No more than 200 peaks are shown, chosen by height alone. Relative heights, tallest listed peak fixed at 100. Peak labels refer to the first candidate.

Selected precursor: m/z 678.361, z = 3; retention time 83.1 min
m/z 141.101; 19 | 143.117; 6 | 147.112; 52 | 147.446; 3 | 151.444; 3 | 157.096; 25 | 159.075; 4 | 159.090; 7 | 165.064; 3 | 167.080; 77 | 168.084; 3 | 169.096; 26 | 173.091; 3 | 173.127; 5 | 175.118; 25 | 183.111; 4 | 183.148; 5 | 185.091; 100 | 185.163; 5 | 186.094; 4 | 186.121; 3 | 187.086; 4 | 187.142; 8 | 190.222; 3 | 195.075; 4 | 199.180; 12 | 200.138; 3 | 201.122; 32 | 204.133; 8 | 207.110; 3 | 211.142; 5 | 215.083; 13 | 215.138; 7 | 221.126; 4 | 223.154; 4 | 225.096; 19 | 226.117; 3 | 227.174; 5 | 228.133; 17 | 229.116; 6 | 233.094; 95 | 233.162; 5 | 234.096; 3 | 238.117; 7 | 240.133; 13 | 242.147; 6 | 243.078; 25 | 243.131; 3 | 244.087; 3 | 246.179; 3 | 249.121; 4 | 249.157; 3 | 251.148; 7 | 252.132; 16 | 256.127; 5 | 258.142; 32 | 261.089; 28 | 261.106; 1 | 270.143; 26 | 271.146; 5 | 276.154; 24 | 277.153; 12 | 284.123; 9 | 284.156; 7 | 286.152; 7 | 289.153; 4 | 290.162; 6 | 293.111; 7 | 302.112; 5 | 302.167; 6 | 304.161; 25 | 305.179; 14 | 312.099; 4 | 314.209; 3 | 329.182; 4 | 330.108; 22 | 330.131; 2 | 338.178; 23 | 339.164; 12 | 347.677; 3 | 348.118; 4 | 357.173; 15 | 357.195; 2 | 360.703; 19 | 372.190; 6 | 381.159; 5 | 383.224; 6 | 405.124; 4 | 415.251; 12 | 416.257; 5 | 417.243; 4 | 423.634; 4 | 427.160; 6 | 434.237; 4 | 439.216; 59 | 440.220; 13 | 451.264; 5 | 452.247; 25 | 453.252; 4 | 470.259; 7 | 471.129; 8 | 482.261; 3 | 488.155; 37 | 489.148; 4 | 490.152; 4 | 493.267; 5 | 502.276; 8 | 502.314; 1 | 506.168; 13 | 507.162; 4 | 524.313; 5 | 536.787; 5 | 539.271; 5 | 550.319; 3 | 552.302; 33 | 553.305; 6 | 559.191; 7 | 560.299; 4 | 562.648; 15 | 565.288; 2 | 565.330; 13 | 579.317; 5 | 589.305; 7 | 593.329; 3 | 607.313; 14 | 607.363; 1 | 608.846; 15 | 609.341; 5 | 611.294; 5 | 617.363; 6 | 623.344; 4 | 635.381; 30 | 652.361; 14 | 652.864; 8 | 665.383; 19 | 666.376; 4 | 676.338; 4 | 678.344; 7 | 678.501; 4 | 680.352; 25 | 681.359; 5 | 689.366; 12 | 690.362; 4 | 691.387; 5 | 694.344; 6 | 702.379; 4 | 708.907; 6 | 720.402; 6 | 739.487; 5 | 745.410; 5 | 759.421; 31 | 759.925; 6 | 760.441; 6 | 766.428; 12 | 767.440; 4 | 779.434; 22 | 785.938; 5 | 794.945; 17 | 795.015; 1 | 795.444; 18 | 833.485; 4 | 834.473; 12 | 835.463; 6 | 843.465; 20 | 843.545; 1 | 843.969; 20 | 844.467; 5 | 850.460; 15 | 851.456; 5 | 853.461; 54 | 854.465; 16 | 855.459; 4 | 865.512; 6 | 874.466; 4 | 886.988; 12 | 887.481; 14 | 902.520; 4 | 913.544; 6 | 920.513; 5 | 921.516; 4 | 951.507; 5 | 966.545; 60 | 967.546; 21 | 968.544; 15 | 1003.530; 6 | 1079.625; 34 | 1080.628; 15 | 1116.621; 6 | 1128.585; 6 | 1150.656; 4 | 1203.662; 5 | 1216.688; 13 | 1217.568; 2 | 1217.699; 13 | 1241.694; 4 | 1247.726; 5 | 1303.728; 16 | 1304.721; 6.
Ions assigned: 185.091 is internal-SP, 233.094 is a_2, 167.080 is internal-SP-H2O, 966.545 is y_8, 439.216 is y_3, 853.461 is y_7, 147.112 is y_1, 1079.625 is y_9, 552.302 is y_4, 201.122 is internal-LS, 258.142 is y_2-H2O, 759.421 is y_13++, 261.089 is b_2, 169.096 is internal-PA, 270.143 is internal-PAT, 243.078 is b_2-H2O, 157.096 is internal-SP-CO, 276.154 is y_2, 338.178 is internal-LSH, 330.108 is b_3-H2O, 967.546 is y_8 isotope, 843.969 is y_15++ isotope, 843.465 is y_15++, 141.101 is internal-PA-CO, 665.383 is y_5, 225.096 is internal-SH, 795.444 is y_14++ isotope, 794.945 is y_14++, 854.465 is y_7 isotope, 1303.728 is y_11, 252.132 is internal-PAT-H2O, 562.648 is y_15+++, 1080.628 is y_9 isotope, 968.544 is y_8 2nd isotope, 608.846 is y_10++, 357.173 is internal-SPAT, 607.313 is internal-PATLSH, 652.361 is y_11++, 1216.688 is y_10, 440.220 is y_3 isotope, 1217.699 is y_10 isotope, 766.428 is y_6, 834.473 is y_15-H2O++, 277.153 is internal-LY, 886.988 is y_16++, 199.180 is internal-LL-CO, 415.251 is internal-LLST, 652.864 is y_11++ isotope, 187.142 is internal-TL-CO, 293.111 is internal-YE, 251.148 is internal-HL, 215.138 is internal-TL, 238.117 is internal-SPA-H2O, 470.259 is internal-PATLS, 284.156 is internal-TLS-H2O, 759.925 is y_13++ isotope, 708.907 is y_12++, 383.224 is internal-PATL, 553.305 is y_4 isotope, 1304.721 is y_11 isotope, 302.167 is internal-TLS, 427.160 is b_4-H2O, 785.938 is y_14-H2O++, 609.341 is y_10++ isotope, 256.127 is internal-SPA, 173.127 is internal-LS-CO, 416.257 is internal-LLST isotope, 451.264 is internal-LSHL, 227.174 is internal-LL, 271.146 is internal-PAT isotope, 844.467 is y_15++ 2nd isotope, 183.111 is internal-LS-H2O, 186.094 is internal-SP isotope, 348.118 is b_3, 223.154 is internal-HL-CO, 249.157 is internal-LY-CO, 234.096 is a_2 isotope, 168.084 is internal-SP-H2O isotope, 173.091 is internal-AT
Possible identities: {"EMSPATLSHLLSTLLYEK": "99%"}
PTMs: none | Monoisotopic mass: 2032.0551 Da | Bond coverage: 16 of 17 | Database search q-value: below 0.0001 | Source protein: Proteasome subunit beta (PHATRDRAFT_30003, B7G8Z3) | Residues: 81-98 | Taxon: Phaeodactylum tricornutum

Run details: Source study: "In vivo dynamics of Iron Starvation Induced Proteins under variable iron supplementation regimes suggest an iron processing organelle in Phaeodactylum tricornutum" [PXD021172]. This one is from Phaeodactylum tricornutum. Recorded for this sample: material: cells. Digest: trypsin. Instrument: Q Exactive Plus.